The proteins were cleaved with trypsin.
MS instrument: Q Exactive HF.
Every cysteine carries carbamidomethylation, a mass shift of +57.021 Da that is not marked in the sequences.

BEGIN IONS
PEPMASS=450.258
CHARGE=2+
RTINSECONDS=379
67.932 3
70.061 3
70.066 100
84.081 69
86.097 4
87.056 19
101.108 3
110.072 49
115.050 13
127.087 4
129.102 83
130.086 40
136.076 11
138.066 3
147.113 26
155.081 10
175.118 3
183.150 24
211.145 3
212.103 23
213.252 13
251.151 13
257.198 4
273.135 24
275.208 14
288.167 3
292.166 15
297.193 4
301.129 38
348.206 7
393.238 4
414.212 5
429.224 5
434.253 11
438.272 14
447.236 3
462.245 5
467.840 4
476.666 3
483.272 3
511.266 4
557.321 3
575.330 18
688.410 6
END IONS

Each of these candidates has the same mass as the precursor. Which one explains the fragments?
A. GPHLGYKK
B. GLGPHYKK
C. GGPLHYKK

Choice C, GGPLHYKK.

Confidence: 99%
Peak assignments: 70.066 immonium P, 129.102 y1-H2O, 84.081 immonium K-NH3, 110.072 immonium H, 130.086 y1-NH3, 301.129 HY internal, 147.113 y1, 273.135 HY-CO internal, 183.150 PL-CO internal, 212.103 b3, 87.056 a2, 575.330 y4, 292.166 YK internal, 438.272 y3, 275.208 y2, 115.050 b2, 251.151 LH internal, 434.253 a5, 136.076 immonium Y, 155.081 GP internal, 688.410 y5, 414.212 LHY internal, 462.245 b5, 429.224 HYK internal, 511.266 PLHY internal, 127.087 GP-CO internal, 257.198 y2-H2O, 393.238 y6++, 86.097 immonium L/I, 557.321 y4-H2O, 288.167 y4++, 211.145 PL internal, 101.108 immonium K